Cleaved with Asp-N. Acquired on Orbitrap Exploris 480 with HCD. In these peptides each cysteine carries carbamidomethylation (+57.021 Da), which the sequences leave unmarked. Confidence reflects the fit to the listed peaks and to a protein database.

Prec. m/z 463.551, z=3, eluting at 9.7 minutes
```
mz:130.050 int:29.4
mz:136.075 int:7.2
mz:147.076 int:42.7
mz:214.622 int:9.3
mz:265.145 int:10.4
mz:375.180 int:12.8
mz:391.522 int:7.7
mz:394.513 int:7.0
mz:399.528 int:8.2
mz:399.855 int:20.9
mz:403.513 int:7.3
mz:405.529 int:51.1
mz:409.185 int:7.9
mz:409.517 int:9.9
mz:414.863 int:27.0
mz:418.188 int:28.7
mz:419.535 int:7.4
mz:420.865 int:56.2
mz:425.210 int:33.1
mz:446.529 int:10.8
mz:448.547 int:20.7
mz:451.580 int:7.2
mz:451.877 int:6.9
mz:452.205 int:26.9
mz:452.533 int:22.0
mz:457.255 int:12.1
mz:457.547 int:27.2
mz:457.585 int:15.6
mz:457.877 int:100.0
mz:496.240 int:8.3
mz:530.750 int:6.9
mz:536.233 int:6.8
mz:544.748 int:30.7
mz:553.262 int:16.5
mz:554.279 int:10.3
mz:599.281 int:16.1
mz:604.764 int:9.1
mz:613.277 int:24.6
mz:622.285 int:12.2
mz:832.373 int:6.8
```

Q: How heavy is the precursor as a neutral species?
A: Mass (neutral) 1387.631 Da, computed as (m/z − 1.00728) × 3.

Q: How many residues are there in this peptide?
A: 10 residues.

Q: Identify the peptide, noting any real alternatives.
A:
- DRREYDRNHQ, probability 99%

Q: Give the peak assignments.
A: 457.877 (precursor-NH3^3), 147.076 (y(1)), 425.210 (y(9)^3), 544.748 (b(8)-NH3^2), 130.050 (y(1)-NH3), 418.188 (b(6)^2), 457.547 (precursor-H2O^3), 613.277 (b(9)-NH3^2), 553.262 (b(8)^2), 554.279 (y(4)), 214.622 (b(3)^2), 496.240 (b(7)^2), 409.185 (b(6)-H2O^2), 136.075 (immonium Y), 832.373 (y(6))